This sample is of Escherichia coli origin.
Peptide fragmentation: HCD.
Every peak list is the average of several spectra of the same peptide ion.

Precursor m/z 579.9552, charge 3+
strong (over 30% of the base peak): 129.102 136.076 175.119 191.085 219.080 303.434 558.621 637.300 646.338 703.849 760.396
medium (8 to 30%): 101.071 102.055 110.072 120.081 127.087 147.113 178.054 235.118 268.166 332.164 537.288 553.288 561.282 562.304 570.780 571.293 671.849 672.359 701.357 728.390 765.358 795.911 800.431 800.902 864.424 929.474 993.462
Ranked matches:
1) M[Oxidation]AIDGLKEVQESVM[Oxidation]R [99%]
Mods: oxidation on M1 and oxidation on M14 | Matched intensity: 58% | Order not fixed by the main ion series: G5-L6, E11-M14
Assignments:
m/z 101.071: imm Q
m/z 102.055: imm E
m/z 175.119: y1
m/z 191.085: a2
m/z 219.080: b2
m/z 268.166: b3-CH4SO
m/z 332.164: b3
m/z 558.621: prec-CH4SO³⁺
m/z 561.282: y9²⁺
m/z 637.300: y5
m/z 646.338: y11²⁺
m/z 671.849: y12-CH4SO²⁺
m/z 672.359: y12-CH4SO²⁺+i
m/z 701.357: y6-CH4SO
m/z 703.849: y12²⁺
m/z 728.390: y13-CH4SO²⁺
m/z 760.396: y13²⁺
m/z 765.358: y6
m/z 795.911: y14²⁺
m/z 800.431: y7-CH4SO
m/z 864.424: y7
m/z 929.474: y8-CH4SO
m/z 993.462: y8